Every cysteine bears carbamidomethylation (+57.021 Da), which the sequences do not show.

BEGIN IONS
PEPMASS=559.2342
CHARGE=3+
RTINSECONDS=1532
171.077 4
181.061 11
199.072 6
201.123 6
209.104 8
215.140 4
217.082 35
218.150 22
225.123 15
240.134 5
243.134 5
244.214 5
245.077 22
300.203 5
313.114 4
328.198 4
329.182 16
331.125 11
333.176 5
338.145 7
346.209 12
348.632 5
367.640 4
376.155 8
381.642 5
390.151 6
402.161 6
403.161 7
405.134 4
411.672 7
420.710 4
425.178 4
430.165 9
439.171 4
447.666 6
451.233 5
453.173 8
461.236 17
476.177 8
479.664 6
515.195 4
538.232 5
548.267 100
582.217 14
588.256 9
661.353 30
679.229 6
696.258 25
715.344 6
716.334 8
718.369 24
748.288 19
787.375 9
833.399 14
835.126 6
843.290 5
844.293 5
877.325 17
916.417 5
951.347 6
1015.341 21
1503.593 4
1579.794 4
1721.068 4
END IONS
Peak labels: 548.27 [y5+], 217.08 [a2+], 661.35 [y6+], 696.26 [b6+], 718.37 [y7+], 218.15 [y2+], 245.08 [b2+], 1015.34 [b9+], 461.24 [y4+], 329.18 [y3-NH3+], 833.40 [y8+], 582.22 [b5+], 346.21 [y3+], 331.13 [internal SDQ], 453.17 [b4+], 209.10 [internal AH], 338.15 [internal EAH], 201.12 [y2-NH3+], 402.16 [internal SDQA], 951.35 [b9-CH4SO+], 479.66 [b8++], 679.23 [b6-NH3+], 844.29 [b7+ isotope], 348.63 [b6++], 843.29 [b7+], 328.20 [y3-H2O+], 313.11 [internal SDQ-H2O], 425.18 [a4+]
ID: DEAHENM(ox)DGLSDQAK
Confidence: 99%
Mods: oxidation on M7
Formula: C65H102N20O30S
Calculated mass: 1674.6791 Da
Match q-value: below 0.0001
Protein's organism: Entamoeba histolytica

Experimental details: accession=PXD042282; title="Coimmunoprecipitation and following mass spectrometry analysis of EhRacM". The sample material stems from Entamoeba histolytica HM-1:IMSS. Sample details: strain: HM-1:IMSS; material: trophozoites; genotype: HA-EhRacM overexpression; treatment: DSP crosslinking; medium: BIS medium; extract: anti-HA co-immunoprecipitation eluate. The peptides come from proteins digested with trypsin. Instrument: Orbitrap Fusion Lumos.